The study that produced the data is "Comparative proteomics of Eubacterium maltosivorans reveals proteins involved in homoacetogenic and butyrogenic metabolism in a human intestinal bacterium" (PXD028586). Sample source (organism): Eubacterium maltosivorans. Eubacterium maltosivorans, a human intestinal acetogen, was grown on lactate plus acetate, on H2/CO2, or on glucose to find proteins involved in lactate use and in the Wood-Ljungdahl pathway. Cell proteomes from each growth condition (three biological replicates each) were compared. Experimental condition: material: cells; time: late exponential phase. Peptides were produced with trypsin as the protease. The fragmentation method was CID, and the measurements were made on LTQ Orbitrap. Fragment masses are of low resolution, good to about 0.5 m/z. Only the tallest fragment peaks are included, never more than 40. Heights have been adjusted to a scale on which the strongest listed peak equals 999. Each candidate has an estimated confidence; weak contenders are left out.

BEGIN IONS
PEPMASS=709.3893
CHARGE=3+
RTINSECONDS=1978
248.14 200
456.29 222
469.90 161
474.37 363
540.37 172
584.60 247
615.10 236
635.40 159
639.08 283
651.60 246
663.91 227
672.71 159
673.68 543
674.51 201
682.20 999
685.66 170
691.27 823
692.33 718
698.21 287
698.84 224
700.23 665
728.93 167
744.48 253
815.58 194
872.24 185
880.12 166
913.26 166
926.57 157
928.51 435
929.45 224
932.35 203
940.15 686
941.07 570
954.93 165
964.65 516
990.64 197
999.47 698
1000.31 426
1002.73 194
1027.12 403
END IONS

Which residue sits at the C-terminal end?
Lysine [K].

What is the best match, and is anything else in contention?
  KAAILNSANAAAANTAAKPETK: very high

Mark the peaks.
248.14 [y2]; 474.37 [y4]; 673.68 [y6]; 744.48 [y7]; 815.58 [y17++]; 872.24 [y18++]; 928.51 [y19++]; 999.47 [y21++]; 584.60 [b13++]; 940.15 [b20++]; 456.29 [y4-H2O]; 926.57 [a10]; 990.64 [b21++ or y21-H2O++]; 674.51 [y6 M+1]

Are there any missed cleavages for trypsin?
1, located after K1.

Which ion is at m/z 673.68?
You are looking at y6 at m/z 673.68, which corresponds to the last 6 residues (AKPETK), charge 1+.

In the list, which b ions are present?
b13 and b20.

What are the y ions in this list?
y2, y4, y6, y7, y17, y18, y19 and y21.